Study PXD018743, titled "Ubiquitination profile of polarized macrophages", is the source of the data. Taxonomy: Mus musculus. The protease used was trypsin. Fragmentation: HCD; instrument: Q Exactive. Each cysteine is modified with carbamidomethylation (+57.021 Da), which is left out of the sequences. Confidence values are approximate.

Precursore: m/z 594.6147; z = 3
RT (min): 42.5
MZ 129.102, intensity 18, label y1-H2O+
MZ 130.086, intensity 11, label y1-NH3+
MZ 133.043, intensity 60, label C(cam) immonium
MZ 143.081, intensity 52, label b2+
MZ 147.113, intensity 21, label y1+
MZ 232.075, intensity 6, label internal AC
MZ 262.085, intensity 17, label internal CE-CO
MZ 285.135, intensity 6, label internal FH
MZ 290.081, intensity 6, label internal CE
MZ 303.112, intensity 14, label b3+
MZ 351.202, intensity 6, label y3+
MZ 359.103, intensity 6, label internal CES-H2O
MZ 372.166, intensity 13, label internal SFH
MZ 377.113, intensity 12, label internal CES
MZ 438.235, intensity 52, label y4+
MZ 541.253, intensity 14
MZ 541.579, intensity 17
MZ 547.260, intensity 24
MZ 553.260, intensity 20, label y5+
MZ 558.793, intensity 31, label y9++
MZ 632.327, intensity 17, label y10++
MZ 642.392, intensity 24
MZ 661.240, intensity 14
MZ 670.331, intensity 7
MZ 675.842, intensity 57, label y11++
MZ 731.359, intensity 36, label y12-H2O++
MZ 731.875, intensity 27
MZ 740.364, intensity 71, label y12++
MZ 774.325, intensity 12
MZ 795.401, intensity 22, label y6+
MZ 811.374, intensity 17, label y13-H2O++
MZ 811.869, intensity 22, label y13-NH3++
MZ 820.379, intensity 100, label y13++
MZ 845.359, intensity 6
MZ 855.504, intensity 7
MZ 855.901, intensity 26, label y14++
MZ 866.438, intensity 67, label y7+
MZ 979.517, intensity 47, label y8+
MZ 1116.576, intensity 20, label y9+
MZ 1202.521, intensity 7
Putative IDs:
1. AACESFHLAK(gg)DSGFK - 99%
Modified residues: a diglycine remnant of ubiquitin on K10
Mass error: +1.1 ppm
Intensity explained: 84%
Protein: Elongator complex protein 3 (Elp3, Q9CZX0)
Protein positions: 266-280
Organism: Mus musculus